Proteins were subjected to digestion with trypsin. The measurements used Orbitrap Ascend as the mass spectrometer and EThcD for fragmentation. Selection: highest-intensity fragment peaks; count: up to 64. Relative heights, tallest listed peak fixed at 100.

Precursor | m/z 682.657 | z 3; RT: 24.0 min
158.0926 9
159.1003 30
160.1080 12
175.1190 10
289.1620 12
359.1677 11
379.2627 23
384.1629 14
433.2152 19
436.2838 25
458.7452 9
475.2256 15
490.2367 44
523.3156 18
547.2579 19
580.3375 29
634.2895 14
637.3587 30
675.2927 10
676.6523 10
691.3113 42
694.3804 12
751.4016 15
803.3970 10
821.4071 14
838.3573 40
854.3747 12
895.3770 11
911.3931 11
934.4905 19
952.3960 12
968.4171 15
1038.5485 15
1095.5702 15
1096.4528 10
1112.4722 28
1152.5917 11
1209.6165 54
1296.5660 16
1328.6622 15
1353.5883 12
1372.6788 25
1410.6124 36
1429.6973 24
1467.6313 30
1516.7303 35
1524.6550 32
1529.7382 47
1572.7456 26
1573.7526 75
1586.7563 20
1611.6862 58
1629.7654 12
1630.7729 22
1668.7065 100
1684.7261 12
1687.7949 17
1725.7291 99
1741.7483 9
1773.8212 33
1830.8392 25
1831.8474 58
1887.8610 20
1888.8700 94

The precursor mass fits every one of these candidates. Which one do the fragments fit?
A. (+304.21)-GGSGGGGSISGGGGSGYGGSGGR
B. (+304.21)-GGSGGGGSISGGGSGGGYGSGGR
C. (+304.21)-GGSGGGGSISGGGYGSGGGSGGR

Pick C, (+304.21)-GGSGGGGSISGGGYGSGGGSGGR.

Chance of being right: 99%
Annotation:
| m/z | ion |
|---|---|
| 158.0926 | y1-NH3 |
| 159.1003 | z1 |
| 175.1190 | y1 |
| 289.1620 | y3 |
| 359.1677 | y4-NH3 |
| 379.2627 | c1 |
| 433.2152 | y5 |
| 436.2838 | c2 |
| 475.2256 | z6+H |
| 490.2367 | y6 |
| 523.3156 | c3 |
| 547.2579 | y7 |
| 580.3375 | c4 |
| 634.2895 | y8 |
| 637.3587 | c5 |
| 675.2927 | z9 |
| 676.6523 | prec-H2O+++ |
| 691.3113 | y9 |
| 694.3804 | c6 |
| 751.4016 | c7 |
| 803.3970 | b8-H2O |
| 821.4071 | b8 |
| 838.3573 | z10 |
| 854.3747 | y10 |
| 895.3770 | z11 |
| 911.3931 | y11 |
| 934.4905 | b9 |
| 952.3960 | z12 |
| 968.4171 | y12 |
| 1038.5485 | c10 |
| 1095.5702 | c11 |
| 1096.4528 | z14 |
| 1112.4722 | y14 |
| 1152.5917 | c12 |
| 1209.6165 | c13 |
| 1296.5660 | z16 |
| 1353.5883 | z17 |
| 1372.6788 | c14 |
| 1410.6124 | z18 |
| 1429.6973 | c15 |
| 1467.6313 | z19 |
| 1516.7303 | c16 |
| 1524.6550 | z20 |
| 1572.7456 | c17-H |
| 1573.7526 | c17 |
| 1611.6862 | z21 |
| 1629.7654 | c18-H |
| 1630.7729 | c18 |
| 1668.7065 | z22 |
| 1684.7261 | y22 |
| 1687.7949 | c19 |
| 1773.8212 | c20-H |
| 1830.8392 | c21-H |
| 1831.8474 | c21 |
| 1887.8610 | c22-H |
| 1888.8700 | c22 |